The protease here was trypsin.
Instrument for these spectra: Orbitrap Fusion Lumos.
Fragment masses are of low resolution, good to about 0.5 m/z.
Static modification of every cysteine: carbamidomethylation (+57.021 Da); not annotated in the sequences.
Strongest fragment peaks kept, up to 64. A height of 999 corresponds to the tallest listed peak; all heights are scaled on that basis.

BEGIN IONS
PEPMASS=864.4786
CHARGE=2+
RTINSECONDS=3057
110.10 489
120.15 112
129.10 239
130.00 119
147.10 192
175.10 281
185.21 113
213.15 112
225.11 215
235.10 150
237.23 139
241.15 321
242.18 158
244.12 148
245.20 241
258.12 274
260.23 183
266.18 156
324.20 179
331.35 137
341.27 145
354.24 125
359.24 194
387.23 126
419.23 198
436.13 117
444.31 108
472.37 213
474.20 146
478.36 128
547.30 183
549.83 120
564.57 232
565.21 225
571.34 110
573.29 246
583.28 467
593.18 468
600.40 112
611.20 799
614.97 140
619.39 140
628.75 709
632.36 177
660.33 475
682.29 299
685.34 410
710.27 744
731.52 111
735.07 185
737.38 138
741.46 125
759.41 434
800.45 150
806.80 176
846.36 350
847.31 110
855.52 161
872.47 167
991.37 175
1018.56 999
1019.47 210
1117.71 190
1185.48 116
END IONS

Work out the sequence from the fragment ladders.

The precursor at m/z 864.4786, charge 2+, has a neutral mass of 1726.943 Da.

Start at 19.018 (water plus a proton) and follow the y series from the C-terminus:
y1 147.10: +128.08 = K/Q
y2 260.23: +113.13 = L/I
y3 359.24: +99.01 = V
y4 472.37: +113.13 = L/I
y5 600.40: +128.03 = K/Q
y6 737.38: +136.98 = H
y 1018.56: +281.18 = residues not identified by this step
y 1117.71: +99.15 = V
Delta mass, final y ion to intact peptide (MH+): 610.24 = residues not identified by this step

b ladder, starting at 1.007 for a proton, read from the N-terminus:
b 258.12: +257.11 = maybe A + W, or C(+57.02) + P, or E + K/Q, or R + T; order not shown
b 387.23: +129.11 = E
b 474.20: +86.97 = S
b 611.20: +137.00 = H
b 710.27: +99.07 = V
b 991.37: +281.10 = residues not identified by this step

Partial sequence: [257.11]ESHV[281.10]H(K/Q)LVL(K/Q). Read L as L or I.

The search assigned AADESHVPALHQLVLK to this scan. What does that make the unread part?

257.11 = AAD (calculated 257.101)
281.10 = PAL (calculated 281.174)
Peptide mass: 1726.937 Da (calculated).

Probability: 0.99
Assignments: 1018.56: y9, 611.20: b6, 710.27: b7, 628.75: b12++, 110.10: Imm-H, 593.18: b6-H2O, 583.28: a6 or y5-NH3, 685.34: b13++, 682.29: a7, 258.12: b3, 129.10: y1-H2O, 472.37: y4, 1019.47: y9 M+1, 359.24: y3, 147.10: y1, 1117.71: y10, 260.23: y2, 991.37: b10, 855.52: prec-H2O++, 474.20: b5, 341.27: y3-H2O, 737.38: y6, 387.23: b4, 600.40: y5